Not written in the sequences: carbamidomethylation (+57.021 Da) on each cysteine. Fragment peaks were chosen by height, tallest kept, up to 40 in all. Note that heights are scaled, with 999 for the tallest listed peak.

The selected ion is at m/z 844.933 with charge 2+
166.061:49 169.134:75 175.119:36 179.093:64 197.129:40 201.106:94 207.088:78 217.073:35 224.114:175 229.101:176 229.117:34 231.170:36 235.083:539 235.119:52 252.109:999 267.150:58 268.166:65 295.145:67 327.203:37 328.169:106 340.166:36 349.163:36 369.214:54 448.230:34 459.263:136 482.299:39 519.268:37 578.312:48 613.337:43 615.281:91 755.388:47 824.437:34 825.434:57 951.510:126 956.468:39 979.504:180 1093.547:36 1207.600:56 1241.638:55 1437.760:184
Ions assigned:
mz,ion
231.170,y2
459.263,y4
825.434,y8
956.468,y9
1241.638,y12
1437.760,y14
252.109,b2
349.163,b3
448.230,b4
519.268,b5
1093.547,b11
235.083,b2-NH3
224.114,a2
169.134,internal-PV-CO
197.129,internal-PV
201.106,internal-PM-CO
229.101,internal-PM
235.119,internal-HP
268.166,internal-PVA
328.169,internal-PMV
369.214,internal-PVAT
482.299,internal-PVATL
613.337,internal-PVATLM
Match: NHPVATLMATGHPMVI
Conf.: high, 99%
Formula: C74H121N21O20S2
Calculated mass: 1687.8538 Da
Bonds covered: 9 of 15
Protein match: Adenosine deaminase 2 (ADA2, Q9NZK5)
Position in protein: 423-438
Taxon: Homo sapiens
Order not shown by the fragments: N1-H2, T6-L7, A9-G11, P13-M14, V15-I16

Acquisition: The sample material stems from Homo sapiens. Conditions of this sample: clinical group: histologically normal; time: adult; material: monocytes; extract: basic reversed-phase peptide fractionation; method: basic reversed-phase fractionation, LTQ Orbitrap Elite; fraction: 02. The fragments were produced by HCD.